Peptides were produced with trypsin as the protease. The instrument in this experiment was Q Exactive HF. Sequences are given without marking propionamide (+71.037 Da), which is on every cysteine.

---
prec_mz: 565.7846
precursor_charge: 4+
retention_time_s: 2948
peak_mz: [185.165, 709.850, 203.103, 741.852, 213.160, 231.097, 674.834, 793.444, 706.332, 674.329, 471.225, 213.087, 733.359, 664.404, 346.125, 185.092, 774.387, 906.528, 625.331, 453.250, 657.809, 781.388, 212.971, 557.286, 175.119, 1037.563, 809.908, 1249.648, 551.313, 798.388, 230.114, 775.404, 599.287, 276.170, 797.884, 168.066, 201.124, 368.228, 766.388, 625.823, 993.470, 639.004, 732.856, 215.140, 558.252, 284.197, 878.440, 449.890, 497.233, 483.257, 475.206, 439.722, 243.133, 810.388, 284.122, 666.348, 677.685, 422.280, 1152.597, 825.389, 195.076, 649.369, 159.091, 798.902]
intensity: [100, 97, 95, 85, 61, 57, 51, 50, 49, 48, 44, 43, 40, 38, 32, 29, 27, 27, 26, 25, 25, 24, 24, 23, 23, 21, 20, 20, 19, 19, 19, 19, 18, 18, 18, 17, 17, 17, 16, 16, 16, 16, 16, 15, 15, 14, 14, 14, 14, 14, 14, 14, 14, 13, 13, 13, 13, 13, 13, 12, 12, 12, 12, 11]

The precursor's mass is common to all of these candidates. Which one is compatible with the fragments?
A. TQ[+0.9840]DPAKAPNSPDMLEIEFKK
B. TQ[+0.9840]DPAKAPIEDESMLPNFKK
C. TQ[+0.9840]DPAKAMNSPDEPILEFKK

TQ[+0.9840]DPAKAPNSPDMLEIEFKK, labeled A. A count of matched b and y ions gives 16 for A, 8 for B and 9 for C.

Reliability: probable
Labelled peaks:
203.10: a2
213.09: b2-H2O
231.10: b2
284.12: int(DPA)
346.13: b3
368.23: int(PAKA)
422.28: y3
497.23: b10-H2O^2
551.31: y4
625.33: y10^2
639.00: y17^3
664.40: y5
774.39: y13^2
793.44: y6
809.91: y14^2
810.39: b8
906.53: y7
993.47: b18^2
1037.56: y8
1152.60: y9
1249.65: y10